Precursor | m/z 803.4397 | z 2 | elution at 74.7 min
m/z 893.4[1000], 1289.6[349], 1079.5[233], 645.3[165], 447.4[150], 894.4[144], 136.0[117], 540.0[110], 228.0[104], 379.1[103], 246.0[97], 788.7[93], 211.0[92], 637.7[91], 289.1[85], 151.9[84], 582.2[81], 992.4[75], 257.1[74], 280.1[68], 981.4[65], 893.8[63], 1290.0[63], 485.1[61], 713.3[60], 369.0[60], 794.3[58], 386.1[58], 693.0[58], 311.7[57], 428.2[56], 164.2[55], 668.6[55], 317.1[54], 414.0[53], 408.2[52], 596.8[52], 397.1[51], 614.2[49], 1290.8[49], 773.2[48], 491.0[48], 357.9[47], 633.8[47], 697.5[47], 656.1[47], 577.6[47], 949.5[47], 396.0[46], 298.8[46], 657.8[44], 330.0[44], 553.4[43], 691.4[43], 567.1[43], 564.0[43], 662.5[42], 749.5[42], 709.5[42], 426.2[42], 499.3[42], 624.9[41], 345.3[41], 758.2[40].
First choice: STGAPISVPVGHGTLGR
Est. probability: 99%
Modifications: none
Calculated mass: 1604.8635 Da
Intensity explained: 54%
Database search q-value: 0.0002
Organism: Cupriavidus necator
Annotation:
  893.4 y9
  1289.6 y13
  1079.5 y11
  645.3 y13^2
  447.4 y9^2
  540.0 y11^2
  228.0 b3-18
  246.0 b3
  289.1 a4
  485.1 y5-18
  713.3 b8
  794.3 precursor-18^2
  386.1 a5
  428.2 y4-18
  317.1 b4
  414.0 b5
  596.8 y12^2
  614.2 b7
  396.0 b5-18
  709.5 y15^2
  499.3 a6
  345.3 y3

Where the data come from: The sample comes from Cupriavidus necator H16. Conditions of this sample: strain: H16 (ATCC 17699); material: cell pellet; medium: defined minimal medium DSM 55 modified. The digesting enzyme was trypsin. The peptides were measured on Orbitrap Fusion Lumos. Fragment tolerance: 0.5 m/z.